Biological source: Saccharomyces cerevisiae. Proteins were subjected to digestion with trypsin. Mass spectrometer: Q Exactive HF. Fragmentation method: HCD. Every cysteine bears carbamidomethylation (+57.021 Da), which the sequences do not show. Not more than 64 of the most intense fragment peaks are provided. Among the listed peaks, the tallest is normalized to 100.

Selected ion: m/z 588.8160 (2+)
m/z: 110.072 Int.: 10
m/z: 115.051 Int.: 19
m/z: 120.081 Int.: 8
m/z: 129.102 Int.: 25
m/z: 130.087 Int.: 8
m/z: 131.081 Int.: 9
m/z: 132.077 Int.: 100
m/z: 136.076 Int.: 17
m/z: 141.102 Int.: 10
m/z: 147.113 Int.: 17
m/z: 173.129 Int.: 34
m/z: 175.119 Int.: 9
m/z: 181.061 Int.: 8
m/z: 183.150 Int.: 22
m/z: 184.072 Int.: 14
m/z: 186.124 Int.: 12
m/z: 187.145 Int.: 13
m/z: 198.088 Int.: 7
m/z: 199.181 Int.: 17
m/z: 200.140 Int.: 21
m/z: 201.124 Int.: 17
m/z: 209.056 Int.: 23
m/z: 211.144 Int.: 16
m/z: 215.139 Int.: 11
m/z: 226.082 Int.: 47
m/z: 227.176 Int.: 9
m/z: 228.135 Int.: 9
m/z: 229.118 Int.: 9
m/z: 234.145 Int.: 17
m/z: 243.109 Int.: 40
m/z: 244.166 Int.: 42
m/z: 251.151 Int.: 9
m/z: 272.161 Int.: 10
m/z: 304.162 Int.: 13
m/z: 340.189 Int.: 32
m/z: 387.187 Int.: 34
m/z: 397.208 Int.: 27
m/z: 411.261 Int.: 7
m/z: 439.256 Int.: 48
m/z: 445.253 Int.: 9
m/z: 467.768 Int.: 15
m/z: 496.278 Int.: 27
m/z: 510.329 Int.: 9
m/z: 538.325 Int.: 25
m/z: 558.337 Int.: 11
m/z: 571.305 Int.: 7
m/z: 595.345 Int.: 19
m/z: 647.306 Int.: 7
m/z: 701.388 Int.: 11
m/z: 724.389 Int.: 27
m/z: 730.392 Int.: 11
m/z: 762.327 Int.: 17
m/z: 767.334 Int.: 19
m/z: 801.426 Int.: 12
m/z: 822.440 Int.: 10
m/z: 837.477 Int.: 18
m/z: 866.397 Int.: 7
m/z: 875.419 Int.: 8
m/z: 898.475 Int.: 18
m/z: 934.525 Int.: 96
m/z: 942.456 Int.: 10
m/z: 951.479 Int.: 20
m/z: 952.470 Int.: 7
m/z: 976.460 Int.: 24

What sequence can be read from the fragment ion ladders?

In neutral form, the 2+ precursor at m/z 588.8160 has a mass of 1175.617 Da.

Beginning at water plus a proton (19.018), read the y ions from the C-terminus:
y1 147.113: +128.095 = K
y2 234.145: +87.032 = S
y3 397.208: +163.063 = Y
y4 496.278: +99.070 = V
y5 595.345: +99.067 = V
y6 724.389: +129.044 = E
y7 837.477: +113.088 = L/I
y8 934.525: +97.048 = P
Spacing between the final y ion and MH+: 242.10 = maybe N + Q; order not shown

The steps fix [242.10 Da]PLEVVYSK, where a mass stands for residues that they leave open. Leu and Ile weigh the same, so both are written L.

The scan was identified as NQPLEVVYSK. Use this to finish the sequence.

NQ accounts for the 242.10 gap (calc. 242.102).
The whole peptide comes to 1175.619 Da, against 1175.617 measured.

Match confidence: 0.99
Interpreted peaks: y1-H2O (129.102), y1-NH3 (130.087), Y immonium (136.076), y1 (147.113), b2-NH3 (226.082), y2 (234.145), b2 (243.109), internal PLE (340.189), y3 (397.208), internal PLEV (439.256), y8++ (467.768), y4 (496.278), internal PLEVV (538.325), y5 (595.345), internal PLEVVY (701.388), y6 (724.389), y7 (837.477), y8 (934.525)